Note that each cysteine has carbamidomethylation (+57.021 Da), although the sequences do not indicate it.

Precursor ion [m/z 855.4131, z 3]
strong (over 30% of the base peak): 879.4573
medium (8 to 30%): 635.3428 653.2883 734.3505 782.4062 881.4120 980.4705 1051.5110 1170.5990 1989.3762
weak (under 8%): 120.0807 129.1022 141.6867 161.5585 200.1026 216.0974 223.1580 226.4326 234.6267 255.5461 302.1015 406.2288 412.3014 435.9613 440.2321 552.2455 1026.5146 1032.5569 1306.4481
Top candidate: ADDLHTVEVAQNTGSFPFTQSTAK [secure]
Modified residues: none | Molecular formula: C111H170N30O40 | Precursor mass error: -0.6 ppm | Explained intensity: 81% | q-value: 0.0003
Interpreted peaks: 120.0807 is Imm-F, 129.1022 is y1-H2O, 200.1026 is internal-AQ, 216.0974 is internal-NT, 302.1015 is b3, 406.2288 is y4, 440.2321 is y8++, 552.2455 is b5, 635.3428 is y6, 653.2883 is b6, 734.3505 is b7-H2O, 782.4062 is y7, 879.4573 is y8, 881.4120 is b8, 980.4705 is b9, 1026.5146 is y9, 1051.5110 is b10, 1170.5990 is y11

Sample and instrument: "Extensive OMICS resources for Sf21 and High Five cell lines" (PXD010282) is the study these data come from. The study covers Spodoptera frugiperda and Trichoplusia ni. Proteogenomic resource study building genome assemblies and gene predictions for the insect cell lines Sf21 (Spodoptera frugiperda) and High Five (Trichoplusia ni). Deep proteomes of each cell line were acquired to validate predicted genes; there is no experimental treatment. The sample: strain: High Five; material: cells; extract: tryptic peptides, high pH reversed-phase prefractionated; method: MaxQuant Andromeda peak list, HCD FTMS. The protein sample was treated with trypsin for digestion. Where isotope peaks gave a fragment's charge, it was converted to its singly charged m/z.